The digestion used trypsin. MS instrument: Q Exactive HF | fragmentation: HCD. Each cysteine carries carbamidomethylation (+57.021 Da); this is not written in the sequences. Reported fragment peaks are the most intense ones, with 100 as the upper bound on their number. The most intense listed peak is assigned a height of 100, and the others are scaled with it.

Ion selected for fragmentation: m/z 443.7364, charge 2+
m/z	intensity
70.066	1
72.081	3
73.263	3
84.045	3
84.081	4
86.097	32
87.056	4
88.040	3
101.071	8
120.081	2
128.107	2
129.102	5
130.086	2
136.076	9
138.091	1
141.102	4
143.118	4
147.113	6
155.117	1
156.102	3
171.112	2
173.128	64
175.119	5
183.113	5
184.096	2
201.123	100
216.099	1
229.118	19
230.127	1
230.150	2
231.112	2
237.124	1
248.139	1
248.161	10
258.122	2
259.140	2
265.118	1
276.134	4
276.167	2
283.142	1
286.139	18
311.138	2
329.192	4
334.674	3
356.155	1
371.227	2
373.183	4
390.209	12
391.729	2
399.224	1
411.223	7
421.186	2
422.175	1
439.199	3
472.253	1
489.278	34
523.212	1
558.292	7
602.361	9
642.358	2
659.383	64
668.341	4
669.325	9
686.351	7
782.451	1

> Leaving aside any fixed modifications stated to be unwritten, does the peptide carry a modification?
The answer is no.

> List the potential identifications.
SLQFYTK
Conf.: almost certain

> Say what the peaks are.
ion	m/z
imm Q-NH3	84.045
imm K-NH3	84.081
imm L/I	86.097
imm Q	101.071
imm F	120.081
y1-H2O	129.102
y1-NH3	130.086
imm Y	136.076
y1	147.113
a2	173.128
b2-H2O	183.113
b2	201.123
y2-H2O	230.150
YT-CO internal	237.124
QF-CO internal	248.139
y2	248.161
YT internal	265.118
QF internal	276.134
FY-CO internal	283.142
FY internal	311.138
y5-H2O²⁺	334.674
y3	411.223
QFY internal	439.199
y4	558.292
y5-H2O	668.341
y5-NH3	669.325
y5	686.351
Probably co-isolated: DLGLVNTR [z=2] - y1 175.119, b2 229.118, y2 276.167, b3 286.139, y3 390.209, b4 399.224, y4 489.278, y5 602.361, y6 659.383